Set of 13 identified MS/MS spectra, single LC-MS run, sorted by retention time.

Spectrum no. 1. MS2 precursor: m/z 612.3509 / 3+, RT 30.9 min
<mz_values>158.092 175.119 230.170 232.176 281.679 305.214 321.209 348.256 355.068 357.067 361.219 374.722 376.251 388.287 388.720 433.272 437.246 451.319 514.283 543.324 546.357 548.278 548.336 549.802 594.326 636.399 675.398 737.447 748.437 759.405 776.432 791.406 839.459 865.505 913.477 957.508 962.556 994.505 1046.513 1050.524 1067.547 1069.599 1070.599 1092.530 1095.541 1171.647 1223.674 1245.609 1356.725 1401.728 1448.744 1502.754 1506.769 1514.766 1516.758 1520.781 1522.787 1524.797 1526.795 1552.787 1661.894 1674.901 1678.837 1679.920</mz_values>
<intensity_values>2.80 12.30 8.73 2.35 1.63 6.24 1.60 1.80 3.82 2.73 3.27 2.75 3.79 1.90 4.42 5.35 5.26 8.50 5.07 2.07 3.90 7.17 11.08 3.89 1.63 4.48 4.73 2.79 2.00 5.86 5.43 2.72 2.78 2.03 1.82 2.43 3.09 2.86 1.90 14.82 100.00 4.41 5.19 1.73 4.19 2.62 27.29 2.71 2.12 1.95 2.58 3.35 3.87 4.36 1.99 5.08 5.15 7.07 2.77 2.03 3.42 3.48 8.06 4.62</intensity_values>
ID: [TMTpro]-RGNSGPPGATGQK[TMTpro] - probable, 90%
Mass error: +0.1 ppm; Matched intensity: 16%
Explained peaks: y2-NH3^2 at 281.679, cleaved tag at 305.214, b5^2 at 388.720, b6^2 at 437.246, y1 at 451.319, b8^2 at 514.283, b9^2 at 549.802, y3 at 636.399, y4 at 737.447, a5 at 748.437, b5-NH3 at 759.405, b5 at 776.432, y6 at 865.505, y7 at 962.556, y12-H2O at 1356.725

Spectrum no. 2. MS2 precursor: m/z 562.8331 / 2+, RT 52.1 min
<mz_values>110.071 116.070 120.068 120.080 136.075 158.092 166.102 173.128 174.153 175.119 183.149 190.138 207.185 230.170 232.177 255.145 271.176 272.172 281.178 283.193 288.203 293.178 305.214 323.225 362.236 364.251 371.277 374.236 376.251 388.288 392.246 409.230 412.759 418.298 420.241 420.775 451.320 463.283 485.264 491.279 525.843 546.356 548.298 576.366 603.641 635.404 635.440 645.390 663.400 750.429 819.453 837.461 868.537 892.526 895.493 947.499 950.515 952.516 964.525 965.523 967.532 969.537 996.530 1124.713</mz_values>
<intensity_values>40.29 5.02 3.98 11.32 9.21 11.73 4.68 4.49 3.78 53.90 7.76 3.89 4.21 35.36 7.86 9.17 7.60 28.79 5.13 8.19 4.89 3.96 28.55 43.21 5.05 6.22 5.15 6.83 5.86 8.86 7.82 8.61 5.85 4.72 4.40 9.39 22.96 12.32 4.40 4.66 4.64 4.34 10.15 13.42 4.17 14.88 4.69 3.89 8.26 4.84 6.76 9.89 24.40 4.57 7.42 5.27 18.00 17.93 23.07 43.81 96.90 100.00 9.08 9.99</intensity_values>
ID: [TMTpro]-SALSSSLR - confident, 99%
Mass error: -0.5 ppm; Matched intensity: 21%
Explained peaks: y1-NH3 at 158.092, y1 at 175.119, y2-NH3 at 271.176, y2 at 288.203, cleaved tag at 305.214, a1 at 364.251, b1 at 392.246, b2 at 463.283, b3 at 576.366, a4 at 635.404, b4-H2O at 645.390, b4 at 663.400, b5 at 750.429, b6-H2O at 819.453, b6 at 837.461

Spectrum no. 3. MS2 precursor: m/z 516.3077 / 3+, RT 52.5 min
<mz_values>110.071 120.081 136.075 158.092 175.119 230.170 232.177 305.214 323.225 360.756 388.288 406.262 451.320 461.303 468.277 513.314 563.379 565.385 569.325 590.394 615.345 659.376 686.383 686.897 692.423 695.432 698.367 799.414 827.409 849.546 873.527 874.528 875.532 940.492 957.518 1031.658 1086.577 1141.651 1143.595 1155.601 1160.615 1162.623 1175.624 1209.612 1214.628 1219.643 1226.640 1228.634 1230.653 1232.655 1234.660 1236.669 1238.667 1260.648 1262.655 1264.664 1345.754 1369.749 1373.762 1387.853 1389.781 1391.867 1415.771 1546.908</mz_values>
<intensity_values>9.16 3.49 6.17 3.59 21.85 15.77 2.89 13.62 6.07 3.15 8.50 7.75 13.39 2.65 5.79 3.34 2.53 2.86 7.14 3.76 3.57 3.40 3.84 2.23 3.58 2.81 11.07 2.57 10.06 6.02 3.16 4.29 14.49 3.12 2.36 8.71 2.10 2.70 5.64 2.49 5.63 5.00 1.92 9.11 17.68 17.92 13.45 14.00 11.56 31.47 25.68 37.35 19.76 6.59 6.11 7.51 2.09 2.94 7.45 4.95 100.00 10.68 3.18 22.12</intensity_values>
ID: [TMTpro]-TYEELK[TMTpro]R - probable, 90%
Mass error: +0.1 ppm; Matched intensity: 20%
Explained peaks: imm(Y) at 136.075, y1-NH3 at 158.092, y1 at 175.119, cleaved tag at 305.214, y3^2 at 360.756, b1 at 406.262, b2 at 569.325, y2-NH3 at 590.394, b6^2 at 686.897, b3 at 698.367, a4 at 799.414, b4 at 827.409, y4 at 849.546, b5 at 940.492, y6 at 1141.651, prec at 1546.908

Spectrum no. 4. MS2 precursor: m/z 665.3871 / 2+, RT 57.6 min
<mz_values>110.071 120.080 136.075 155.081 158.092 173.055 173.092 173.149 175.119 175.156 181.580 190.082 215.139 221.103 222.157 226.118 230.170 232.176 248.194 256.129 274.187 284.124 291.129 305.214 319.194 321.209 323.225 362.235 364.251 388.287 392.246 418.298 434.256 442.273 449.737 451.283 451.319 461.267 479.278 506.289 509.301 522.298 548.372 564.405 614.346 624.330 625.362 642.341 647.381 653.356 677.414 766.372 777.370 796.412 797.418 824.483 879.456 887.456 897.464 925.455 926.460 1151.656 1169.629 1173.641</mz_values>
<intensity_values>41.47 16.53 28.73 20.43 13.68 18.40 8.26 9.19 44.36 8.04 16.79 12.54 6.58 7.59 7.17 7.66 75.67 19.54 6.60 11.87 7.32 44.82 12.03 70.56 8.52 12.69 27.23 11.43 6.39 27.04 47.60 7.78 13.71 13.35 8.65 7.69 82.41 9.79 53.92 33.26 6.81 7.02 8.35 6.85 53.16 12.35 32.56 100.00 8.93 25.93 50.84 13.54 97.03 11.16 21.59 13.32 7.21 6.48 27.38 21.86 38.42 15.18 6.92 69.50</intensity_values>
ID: [TMTpro]-SGGEMLK[TMTpro] - probable, 90%
Mass error: -1.7 ppm; Matched intensity: 18%
Explained peaks: cleaved tag at 305.214, a1 at 364.251, b1 at 392.246, y1 at 451.319, b3 at 506.289, y2 at 564.405, b5 at 766.372, y4 at 824.483, b6 at 879.456

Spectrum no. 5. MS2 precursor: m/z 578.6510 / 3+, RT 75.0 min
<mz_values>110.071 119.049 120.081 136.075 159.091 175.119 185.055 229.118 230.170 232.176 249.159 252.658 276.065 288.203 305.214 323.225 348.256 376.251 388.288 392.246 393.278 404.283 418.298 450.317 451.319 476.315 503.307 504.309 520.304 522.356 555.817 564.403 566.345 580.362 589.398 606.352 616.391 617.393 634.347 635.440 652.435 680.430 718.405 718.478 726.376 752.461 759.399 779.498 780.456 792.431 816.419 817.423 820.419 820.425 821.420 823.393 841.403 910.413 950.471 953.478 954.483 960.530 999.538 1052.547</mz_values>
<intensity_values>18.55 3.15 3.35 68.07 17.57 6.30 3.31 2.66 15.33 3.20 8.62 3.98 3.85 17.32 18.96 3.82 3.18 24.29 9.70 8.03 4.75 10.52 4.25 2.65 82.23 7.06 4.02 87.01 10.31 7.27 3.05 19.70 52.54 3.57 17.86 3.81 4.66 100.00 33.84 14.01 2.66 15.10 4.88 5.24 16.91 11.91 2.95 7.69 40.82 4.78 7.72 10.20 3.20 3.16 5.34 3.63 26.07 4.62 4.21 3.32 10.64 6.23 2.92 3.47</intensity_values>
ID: [TMTpro]-AQLYIDC[Carbamidomethyl]DK[TMTpro] - confident, 99%
Mass error: -0.2 ppm; Matched intensity: 63%
Explained peaks: imm(Y) at 136.075, ID internal at 229.118, DC[Carbamidomethyl] internal at 276.065, cleaved tag at 305.214, a1 at 348.256, b1 at 376.251, y1 at 451.319, a2 at 476.315, b2 at 504.309, y2 at 566.345, a3 at 589.398, b3 at 617.393, y3 at 726.376, a4 at 752.461, b4 at 780.456, y4-H2O at 823.393, y4 at 841.403, y5 at 954.483
Likely interfering peptide: [TMTpro]-VYIVHGVQEDLR (3+, m/z 578.00): y1 at 175.119, y2 at 288.203, b3 at 680.430, y6 at 759.399, b4 at 779.498, y7 at 816.419, y8 at 953.478, y9 at 1052.547

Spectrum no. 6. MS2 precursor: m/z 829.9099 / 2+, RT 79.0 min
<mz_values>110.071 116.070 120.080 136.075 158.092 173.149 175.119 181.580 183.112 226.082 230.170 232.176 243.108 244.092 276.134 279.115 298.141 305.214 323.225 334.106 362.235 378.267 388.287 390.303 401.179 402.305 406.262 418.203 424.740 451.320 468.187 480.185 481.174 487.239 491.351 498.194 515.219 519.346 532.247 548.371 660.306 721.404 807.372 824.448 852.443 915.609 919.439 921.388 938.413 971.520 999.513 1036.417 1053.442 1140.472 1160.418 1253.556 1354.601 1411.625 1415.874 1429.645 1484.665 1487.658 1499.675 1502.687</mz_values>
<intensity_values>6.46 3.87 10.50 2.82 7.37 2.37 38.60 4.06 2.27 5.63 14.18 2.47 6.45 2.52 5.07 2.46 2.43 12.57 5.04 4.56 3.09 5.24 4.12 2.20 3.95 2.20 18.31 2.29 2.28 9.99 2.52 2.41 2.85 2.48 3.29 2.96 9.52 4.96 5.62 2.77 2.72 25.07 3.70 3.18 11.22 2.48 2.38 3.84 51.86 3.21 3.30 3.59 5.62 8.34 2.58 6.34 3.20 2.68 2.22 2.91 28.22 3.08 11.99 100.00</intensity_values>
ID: [TMTpro]-TISDMFQNQDR - confident, 99%
Mass error: -0.1 ppm; Matched intensity: 53%
Explained peaks: imm(F) at 120.080, y1-NH3 at 158.092, y1 at 175.119, QN internal at 243.108, QD internal at 244.092, FQ internal at 276.134, MF internal at 279.115, cleaved tag at 305.214, SDM internal at 334.106, a1 at 378.267, y3-NH3 at 401.179, b1 at 406.262, y3 at 418.203, SDMF internal at 481.174, a2 at 491.351, y4-NH3 at 515.219, b2 at 519.346, y4 at 532.247, y5 at 660.306, b4 at 721.404, y6 at 807.372, a5 at 824.448, b5 at 852.443, y7-NH3 at 921.388, y7 at 938.413, a6 at 971.520, b6 at 999.513, y8-NH3 at 1036.417, y8 at 1053.442, y9 at 1140.472, y10 at 1253.556

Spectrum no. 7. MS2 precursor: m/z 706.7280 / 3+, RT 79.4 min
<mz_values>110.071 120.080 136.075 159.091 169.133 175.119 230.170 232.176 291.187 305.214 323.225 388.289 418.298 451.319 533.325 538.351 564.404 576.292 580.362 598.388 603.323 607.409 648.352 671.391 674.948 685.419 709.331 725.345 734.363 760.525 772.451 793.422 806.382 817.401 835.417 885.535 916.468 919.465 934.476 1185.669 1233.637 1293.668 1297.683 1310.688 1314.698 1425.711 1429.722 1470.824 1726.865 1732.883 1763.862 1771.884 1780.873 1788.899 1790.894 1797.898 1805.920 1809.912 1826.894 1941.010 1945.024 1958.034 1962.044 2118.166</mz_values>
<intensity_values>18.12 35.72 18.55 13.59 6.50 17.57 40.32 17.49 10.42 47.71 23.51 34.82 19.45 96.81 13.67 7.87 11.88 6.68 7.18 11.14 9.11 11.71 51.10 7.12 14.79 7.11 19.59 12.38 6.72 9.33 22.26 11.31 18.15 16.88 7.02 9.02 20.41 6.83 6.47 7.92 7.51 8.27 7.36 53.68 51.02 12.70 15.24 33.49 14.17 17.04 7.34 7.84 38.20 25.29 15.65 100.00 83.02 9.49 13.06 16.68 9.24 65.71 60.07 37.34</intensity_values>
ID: [TMTpro]-LDDERVNSLSSFK[TMTpro] - confident, 99%
Mass error: +0.4 ppm; Matched intensity: 31%
Explained peaks: imm(F) at 120.080, y2-NH3^2 at 291.187, cleaved tag at 305.214, b1 at 418.298, y1 at 451.319, b2 at 533.325, y2 at 598.388, b3 at 648.352, y9^2 at 671.391, y3 at 685.419, y4 at 772.451, y11^2 at 793.422, y5 at 885.535, b5-NH3 at 916.468, y8 at 1185.669, b8 at 1233.637, y10 at 1470.824, prec at 2118.166

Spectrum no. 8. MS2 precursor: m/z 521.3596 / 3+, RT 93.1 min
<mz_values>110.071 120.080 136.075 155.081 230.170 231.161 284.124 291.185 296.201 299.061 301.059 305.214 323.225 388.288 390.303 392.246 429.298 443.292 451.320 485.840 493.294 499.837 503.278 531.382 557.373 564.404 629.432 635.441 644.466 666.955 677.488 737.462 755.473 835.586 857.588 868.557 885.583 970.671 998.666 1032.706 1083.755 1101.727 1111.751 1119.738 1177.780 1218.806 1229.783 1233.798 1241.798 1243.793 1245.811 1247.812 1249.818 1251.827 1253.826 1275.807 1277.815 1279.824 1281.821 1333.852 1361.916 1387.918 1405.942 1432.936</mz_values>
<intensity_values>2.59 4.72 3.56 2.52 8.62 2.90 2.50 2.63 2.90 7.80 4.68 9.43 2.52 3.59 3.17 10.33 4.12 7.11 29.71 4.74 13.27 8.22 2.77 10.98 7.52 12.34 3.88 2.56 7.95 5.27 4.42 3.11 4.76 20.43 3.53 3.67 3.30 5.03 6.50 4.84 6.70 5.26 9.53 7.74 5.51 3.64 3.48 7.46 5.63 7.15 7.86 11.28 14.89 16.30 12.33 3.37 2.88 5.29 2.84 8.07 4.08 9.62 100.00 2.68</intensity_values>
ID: [TMTpro]-RLPTLLLK[TMTpro] - confident, 99%
Mass error: -0.4 ppm; Matched intensity: 24%
Explained peaks: b1^2 at 231.161, cleaved tag at 305.214, b5^2 at 443.292, y1 at 451.320, b6^2 at 499.837, b2-NH3 at 557.373, y2 at 564.404, y3 at 677.488, b4-NH3 at 755.473, a5 at 857.588, b5-NH3 at 868.557, b5 at 885.583, a6 at 970.671, b6 at 998.666, a7 at 1083.755, b7 at 1111.751

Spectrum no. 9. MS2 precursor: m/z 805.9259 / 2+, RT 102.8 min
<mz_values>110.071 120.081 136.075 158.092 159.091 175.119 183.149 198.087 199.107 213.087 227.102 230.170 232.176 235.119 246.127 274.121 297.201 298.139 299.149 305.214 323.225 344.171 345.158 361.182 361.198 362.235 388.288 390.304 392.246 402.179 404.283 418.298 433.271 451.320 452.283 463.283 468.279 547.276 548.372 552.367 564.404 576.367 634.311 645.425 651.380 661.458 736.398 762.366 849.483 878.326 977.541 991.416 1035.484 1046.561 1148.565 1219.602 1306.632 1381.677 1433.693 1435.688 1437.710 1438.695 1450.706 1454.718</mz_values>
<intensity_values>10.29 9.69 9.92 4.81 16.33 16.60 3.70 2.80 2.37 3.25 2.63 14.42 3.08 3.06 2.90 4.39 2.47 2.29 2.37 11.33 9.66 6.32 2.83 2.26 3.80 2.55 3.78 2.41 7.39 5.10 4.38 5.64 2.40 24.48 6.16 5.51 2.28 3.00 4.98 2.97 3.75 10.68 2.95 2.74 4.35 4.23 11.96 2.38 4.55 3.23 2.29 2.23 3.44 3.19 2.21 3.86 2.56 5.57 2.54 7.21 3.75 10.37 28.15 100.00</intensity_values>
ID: [TMTpro]-SAIC[Carbamidomethyl]IQSWWR - confident, 99%
Mass error: +0.8 ppm; Matched intensity: 29%
Explained peaks: y1-NH3 at 158.092, imm(W) at 159.091, y1 at 175.119, cleaved tag at 305.214, y2-NH3 at 344.171, AIC[Carbamidomethyl] internal at 345.158, y2 at 361.198, b1 at 392.246, C[Carbamidomethyl]IQ internal at 402.179, b2 at 463.283, y3 at 547.276, a3 at 548.372, b3 at 576.367, y4 at 634.311, b4 at 736.398, y5 at 762.366, b5 at 849.483, b6 at 977.541, y7 at 1035.484, b7-H2O at 1046.561, y8 at 1148.565, y9 at 1219.602

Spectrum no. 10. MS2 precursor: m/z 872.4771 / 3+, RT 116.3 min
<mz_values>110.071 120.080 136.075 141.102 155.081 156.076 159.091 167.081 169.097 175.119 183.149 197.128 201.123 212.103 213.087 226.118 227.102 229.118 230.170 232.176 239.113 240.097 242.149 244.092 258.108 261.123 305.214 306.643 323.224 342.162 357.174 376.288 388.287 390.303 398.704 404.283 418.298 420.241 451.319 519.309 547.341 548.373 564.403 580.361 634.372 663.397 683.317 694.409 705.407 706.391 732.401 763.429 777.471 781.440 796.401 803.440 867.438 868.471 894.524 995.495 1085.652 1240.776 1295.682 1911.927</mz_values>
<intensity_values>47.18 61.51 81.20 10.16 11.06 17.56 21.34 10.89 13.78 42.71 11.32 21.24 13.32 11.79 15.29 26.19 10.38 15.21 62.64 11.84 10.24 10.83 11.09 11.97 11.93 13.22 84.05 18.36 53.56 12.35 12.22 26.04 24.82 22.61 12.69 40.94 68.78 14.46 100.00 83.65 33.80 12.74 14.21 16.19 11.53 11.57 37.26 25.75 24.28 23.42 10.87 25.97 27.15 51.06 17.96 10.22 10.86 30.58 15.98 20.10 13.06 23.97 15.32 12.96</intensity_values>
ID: [TMTpro]-C[Carbamidomethyl]M[Oxidation]ALAQLLVEQNFPAIAIHR - probable, 90%
Mass error: +1.8 ppm; Matched intensity: 24%
Explained peaks: imm(H) at 110.071, imm(F) at 120.080, y1 at 175.119, cleaved tag at 305.214, y6-NH3 at 663.397, b3 at 683.317, b4-CH4SO at 732.401, y7 at 777.471, b4 at 796.401, b5-CH4SO at 803.440, b5 at 867.438, b6 at 995.495, y11 at 1295.682

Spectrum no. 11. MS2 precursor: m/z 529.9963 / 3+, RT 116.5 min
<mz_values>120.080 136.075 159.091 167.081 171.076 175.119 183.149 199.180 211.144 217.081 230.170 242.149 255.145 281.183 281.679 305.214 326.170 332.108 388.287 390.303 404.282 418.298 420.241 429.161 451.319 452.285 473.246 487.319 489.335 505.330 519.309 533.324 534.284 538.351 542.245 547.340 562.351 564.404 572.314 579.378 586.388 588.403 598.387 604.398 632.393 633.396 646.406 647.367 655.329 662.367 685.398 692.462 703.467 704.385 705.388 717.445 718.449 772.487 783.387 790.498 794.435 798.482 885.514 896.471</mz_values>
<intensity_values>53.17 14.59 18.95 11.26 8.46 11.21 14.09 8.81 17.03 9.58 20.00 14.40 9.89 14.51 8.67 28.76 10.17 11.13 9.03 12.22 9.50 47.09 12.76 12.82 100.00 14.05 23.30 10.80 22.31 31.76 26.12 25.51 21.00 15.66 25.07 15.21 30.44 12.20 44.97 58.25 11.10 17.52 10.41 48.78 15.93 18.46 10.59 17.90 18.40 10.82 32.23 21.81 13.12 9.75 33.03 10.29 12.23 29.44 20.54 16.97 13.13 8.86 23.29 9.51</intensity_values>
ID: [TMTpro]-LSVVSLLVNSPR - confident, 99%
Mass error: -0.6 ppm; Matched intensity: 33%
Explained peaks: y1 at 175.119, y2-NH3 at 255.145, cleaved tag at 305.214, a1 at 390.303, b1 at 418.298, y4 at 473.246, b2-H2O at 487.319, b2 at 505.330, y10-H2O^2 at 533.324, y5 at 572.314, b3-H2O at 586.388, b3 at 604.398, y6 at 685.398, b4 at 703.467, b5-H2O at 772.487, b5 at 790.498, y7 at 798.482, y8 at 885.514

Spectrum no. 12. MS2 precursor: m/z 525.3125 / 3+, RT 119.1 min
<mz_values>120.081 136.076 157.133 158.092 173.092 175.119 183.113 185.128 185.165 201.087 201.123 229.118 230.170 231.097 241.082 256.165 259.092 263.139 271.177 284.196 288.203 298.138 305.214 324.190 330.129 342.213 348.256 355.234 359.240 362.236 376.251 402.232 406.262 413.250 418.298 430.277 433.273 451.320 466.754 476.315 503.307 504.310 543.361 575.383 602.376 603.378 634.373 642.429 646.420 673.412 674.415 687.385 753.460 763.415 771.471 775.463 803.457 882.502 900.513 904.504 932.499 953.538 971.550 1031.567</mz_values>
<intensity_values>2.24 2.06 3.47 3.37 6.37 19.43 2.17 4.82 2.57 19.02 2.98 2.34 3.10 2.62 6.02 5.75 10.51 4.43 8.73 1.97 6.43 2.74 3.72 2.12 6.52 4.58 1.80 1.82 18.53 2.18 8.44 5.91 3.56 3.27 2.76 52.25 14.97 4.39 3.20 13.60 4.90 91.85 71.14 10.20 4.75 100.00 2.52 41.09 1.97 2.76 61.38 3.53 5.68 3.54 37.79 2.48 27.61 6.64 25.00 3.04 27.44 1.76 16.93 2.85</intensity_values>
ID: [TMTpro]-AGAVAEEVLAAIR - confident, 99%
Mass error: -0.2 ppm; Matched intensity: 92%
Explained peaks: LA-CO internal at 157.133, y1-NH3 at 158.092, AE-CO internal at 173.092, y1 at 175.119, LA internal at 185.128, AE internal at 201.087, EV-CO internal at 201.123, EV internal at 229.118, EE-CO internal at 231.097, EE-H2O internal at 241.082, LAA internal at 256.165, EE internal at 259.092, y2-NH3 at 271.177, VLA internal at 284.196, y2 at 288.203, cleaved tag at 305.214, AEE internal at 330.129, y3-NH3 at 342.213, a1 at 348.256, VLAA internal at 355.234, y3 at 359.240, b1 at 376.251, y4-NH3 at 413.250, y4 at 430.277, b2 at 433.273, a3 at 476.315, b3 at 504.310, y5 at 543.361, a4 at 575.383, b4 at 603.378, y6 at 642.429, a5 at 646.420, b5 at 674.415, y7-H2O at 753.460, y7 at 771.471, a6 at 775.463, b6 at 803.457, y8-H2O at 882.502, y8 at 900.513, a7 at 904.504, b7 at 932.499, y9-H2O at 953.538, y9 at 971.550, b8 at 1031.567

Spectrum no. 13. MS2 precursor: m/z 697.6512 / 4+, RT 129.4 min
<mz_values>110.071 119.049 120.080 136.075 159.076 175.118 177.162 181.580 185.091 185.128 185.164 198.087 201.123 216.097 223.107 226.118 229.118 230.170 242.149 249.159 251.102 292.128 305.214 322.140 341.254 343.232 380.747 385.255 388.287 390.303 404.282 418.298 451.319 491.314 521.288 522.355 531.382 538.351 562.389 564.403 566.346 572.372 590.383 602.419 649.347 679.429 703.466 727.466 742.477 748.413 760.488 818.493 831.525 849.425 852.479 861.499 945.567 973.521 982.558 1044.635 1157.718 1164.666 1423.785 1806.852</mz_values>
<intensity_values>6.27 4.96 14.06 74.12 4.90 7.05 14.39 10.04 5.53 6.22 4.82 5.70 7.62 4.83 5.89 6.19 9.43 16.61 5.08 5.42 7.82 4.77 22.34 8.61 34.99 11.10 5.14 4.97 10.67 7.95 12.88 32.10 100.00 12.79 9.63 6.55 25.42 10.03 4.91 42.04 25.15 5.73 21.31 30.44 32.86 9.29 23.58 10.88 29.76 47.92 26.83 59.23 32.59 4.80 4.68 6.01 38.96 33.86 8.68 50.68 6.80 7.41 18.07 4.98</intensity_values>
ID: [TMTpro]-ILATGANVILTTGGIDDMYLK[TMTpro] - confident, 99%
Mass error: +0.3 ppm; Matched intensity: 55%
Explained peaks: imm(Y) at 136.075, TG internal at 159.076, LA internal at 185.128, TGG-H2O internal at 198.087, ID-CO internal at 201.123, TGG internal at 216.097, ID internal at 229.118, cleaved tag at 305.214, a1 at 390.303, b1 at 418.298, y1 at 451.319, b2 at 531.382, y2 at 564.403, b3 at 602.419, y9-H2O^2 at 649.347, b4 at 703.466, y3 at 727.466, b5-H2O at 742.477, b5 at 760.488, b6 at 831.525, b7 at 945.567, b8 at 1044.635, b9 at 1157.718

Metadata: The analysed material came from Mus musculus. Experimental condition: material: chondrocytes; extract: total protein (unenriched); fraction: 05. Proteins were proteolysed with trypsin. Acquisition instrument: Orbitrap Fusion Lumos.